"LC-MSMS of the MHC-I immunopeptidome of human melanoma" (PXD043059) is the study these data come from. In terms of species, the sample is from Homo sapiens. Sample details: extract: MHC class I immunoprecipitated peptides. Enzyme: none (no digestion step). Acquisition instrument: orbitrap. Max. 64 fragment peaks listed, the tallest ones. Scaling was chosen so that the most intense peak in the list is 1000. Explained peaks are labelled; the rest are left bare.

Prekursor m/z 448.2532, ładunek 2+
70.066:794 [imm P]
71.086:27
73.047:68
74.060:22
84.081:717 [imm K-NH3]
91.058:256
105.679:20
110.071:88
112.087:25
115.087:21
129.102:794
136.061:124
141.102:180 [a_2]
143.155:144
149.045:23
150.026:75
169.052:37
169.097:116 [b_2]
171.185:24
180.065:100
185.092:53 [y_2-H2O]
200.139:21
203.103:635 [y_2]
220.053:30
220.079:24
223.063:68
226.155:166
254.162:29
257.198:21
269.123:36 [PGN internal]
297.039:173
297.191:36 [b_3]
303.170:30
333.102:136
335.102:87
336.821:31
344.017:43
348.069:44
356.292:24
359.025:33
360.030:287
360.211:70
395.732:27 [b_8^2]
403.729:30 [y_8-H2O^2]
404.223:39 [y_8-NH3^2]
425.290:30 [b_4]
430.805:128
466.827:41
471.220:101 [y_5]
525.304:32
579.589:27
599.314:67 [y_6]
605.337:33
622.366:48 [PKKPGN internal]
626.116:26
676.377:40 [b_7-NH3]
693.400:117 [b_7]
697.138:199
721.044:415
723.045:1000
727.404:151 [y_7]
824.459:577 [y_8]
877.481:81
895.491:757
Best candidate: APKKPGNPS
Confidence in the match: 99%
Mods: none
Calculated monoisotopic mass: 894.4923 Da
Error: -0.5 ppm
Species: Homo sapiens
Observed mass: 894.492 Da